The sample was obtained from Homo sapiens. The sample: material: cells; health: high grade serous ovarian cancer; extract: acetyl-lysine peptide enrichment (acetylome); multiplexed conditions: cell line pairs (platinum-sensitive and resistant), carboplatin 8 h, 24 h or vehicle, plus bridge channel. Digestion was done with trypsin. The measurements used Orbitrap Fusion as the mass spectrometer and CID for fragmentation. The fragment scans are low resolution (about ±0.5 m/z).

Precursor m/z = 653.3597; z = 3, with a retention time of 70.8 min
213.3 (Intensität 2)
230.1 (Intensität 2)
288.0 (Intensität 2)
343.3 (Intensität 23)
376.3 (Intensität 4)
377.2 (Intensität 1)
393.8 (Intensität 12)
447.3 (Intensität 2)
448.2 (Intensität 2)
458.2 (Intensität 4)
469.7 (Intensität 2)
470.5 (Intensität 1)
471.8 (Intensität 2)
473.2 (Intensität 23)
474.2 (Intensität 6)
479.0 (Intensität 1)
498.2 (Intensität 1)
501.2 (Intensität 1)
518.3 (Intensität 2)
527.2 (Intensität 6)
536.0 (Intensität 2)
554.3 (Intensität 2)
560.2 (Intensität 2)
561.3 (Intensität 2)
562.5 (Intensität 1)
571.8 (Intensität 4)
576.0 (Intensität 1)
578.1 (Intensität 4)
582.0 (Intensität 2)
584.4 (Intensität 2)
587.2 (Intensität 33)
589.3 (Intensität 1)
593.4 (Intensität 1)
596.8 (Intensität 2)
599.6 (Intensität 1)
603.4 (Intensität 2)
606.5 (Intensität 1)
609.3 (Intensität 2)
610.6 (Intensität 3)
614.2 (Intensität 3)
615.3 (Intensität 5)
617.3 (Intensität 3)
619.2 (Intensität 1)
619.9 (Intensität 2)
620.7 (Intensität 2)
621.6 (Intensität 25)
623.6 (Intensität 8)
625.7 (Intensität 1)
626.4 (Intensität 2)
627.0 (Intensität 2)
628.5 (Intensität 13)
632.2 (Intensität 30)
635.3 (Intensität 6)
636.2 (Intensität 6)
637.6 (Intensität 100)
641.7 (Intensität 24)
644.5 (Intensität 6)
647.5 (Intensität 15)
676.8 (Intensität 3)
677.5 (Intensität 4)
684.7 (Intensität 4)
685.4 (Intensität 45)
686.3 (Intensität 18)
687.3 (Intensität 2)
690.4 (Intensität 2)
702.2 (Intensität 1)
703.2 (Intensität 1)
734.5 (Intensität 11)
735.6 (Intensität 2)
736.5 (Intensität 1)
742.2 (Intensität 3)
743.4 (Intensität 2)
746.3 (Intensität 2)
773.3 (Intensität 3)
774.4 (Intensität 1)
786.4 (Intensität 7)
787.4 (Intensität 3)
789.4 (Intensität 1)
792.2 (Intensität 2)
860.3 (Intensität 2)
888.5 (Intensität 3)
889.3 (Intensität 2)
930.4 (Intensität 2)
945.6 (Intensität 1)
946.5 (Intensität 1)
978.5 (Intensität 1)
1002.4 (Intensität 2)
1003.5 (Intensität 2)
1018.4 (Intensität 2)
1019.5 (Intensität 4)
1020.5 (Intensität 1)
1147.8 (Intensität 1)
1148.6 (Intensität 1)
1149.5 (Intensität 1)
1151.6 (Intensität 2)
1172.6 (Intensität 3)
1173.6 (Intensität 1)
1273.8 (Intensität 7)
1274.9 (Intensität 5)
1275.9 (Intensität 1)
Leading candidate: (+229.16)-LDPFADGGK(+42.01)TPDPK(+229.16) (firm, 99%)
PTMs: a TMT 6/10/11-plex tag on the N-terminus, acetylation on K9 and a TMT 6/10/11-plex tag on K14 | Formula: C83[13C]8H142N18[15N]2O27 | Bond coverage: 8 of 13 | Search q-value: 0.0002 | Source protein: Splicing factor 3B subunit 1 (SF3B1, O75533)
Assignments: 637.6 [b10^2+], 685.4 [y4], 587.2 [b9^2+], 473.2 [y2 or b7^2+], 343.3 [b1], 686.3 [y4 isotope], 647.5 [p-H2O^3+], 628.5 [b10-H2O^2+], 393.8 [y5^2+], 734.5 [b12-H2O^2+], 1273.8 [b10], 786.4 [y5], 1274.9 [b10 isotope], 376.3 [y1], 458.2 [b2], 773.3 [b5], 787.4 [y5 isotope], 1172.6 [b9], 888.5 [b6], 1002.4 [b8], 774.4 [b5 isotope], 1173.6 [b9 isotope]